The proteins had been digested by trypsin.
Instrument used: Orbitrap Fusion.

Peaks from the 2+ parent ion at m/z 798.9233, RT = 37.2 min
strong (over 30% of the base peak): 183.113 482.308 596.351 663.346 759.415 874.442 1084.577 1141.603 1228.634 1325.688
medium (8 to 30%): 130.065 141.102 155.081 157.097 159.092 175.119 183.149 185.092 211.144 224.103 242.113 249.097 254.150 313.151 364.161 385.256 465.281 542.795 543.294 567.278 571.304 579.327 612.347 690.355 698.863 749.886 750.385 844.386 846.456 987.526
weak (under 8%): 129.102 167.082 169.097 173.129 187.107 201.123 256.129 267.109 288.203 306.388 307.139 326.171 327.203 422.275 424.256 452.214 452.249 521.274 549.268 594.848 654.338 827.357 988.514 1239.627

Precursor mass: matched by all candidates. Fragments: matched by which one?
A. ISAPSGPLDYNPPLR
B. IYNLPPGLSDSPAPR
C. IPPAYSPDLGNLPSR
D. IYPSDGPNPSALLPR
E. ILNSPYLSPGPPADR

Answer: A
Match counts for b and y ions: 17 for A, 2 for B, 2 for C, 4 for D and 1 for E.

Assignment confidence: confident
Fragment assignments:
y1 175.119
y2 288.203
y3 385.256
y4 482.308
y5 596.351
y6 759.415
y7 874.442
y8 987.526
y9 1084.577
y9^2 542.795
y10 1141.603
y10^2 571.304
y11 1228.634
y12 1325.688
y12^2 663.346
y13^2 698.863
b2 201.123
y4-17 465.281
y5-17 579.327
y12-18^2 654.338
y13-17^2 690.355
b2-18 183.113
b3-18 254.150
a2 173.129
internal AP-28 141.102
internal GP 155.081
internal PS-28 157.097
internal PS-18 167.082
internal AP 169.097
internal PL-28 183.149
internal PS 185.092
internal PL 211.144
internal PSG-18 224.103
internal PSG 242.113
internal SAP 256.129
internal APSG 313.151
internal PLD 326.171
internal PSGPL 452.249
internal PSGPLD 567.278
y9^2 iso1 543.294